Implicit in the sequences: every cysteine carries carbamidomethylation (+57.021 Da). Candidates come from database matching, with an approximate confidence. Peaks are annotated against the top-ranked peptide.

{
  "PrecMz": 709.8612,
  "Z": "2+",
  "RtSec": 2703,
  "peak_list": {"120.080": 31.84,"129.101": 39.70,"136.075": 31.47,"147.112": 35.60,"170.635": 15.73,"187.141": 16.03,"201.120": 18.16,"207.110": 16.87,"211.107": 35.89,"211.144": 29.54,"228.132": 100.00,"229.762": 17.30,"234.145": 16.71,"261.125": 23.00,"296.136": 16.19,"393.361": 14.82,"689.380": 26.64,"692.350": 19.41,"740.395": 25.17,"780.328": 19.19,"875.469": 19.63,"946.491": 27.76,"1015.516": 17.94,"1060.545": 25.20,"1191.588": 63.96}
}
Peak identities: 147.112 [y1 +K], 234.145 [y2 +S], 689.380 [y6], 875.469 [y7 +W], 946.491 [y8 +A], 1060.545 [y9 +N], 1191.588 [y10 +M], 228.132 [b2 +VQ], 129.101 [y1-H2O], 211.107 [b2-NH3]
Candidates:
* VQMNAWNLDISK - 99%
Mods: none
Calculated mass: 1417.7024 Da
Bond coverage: 7 of 11
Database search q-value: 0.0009
From protein: Nuclear RNAi defective-3 protein (nrde-3, Q21691)

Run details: Sample from Caenorhabditis elegans. The enzyme used for digestion was trypsin. The peptide ions were fragmented by HCD; the mass spectrometer was Orbitrap Exploris 480.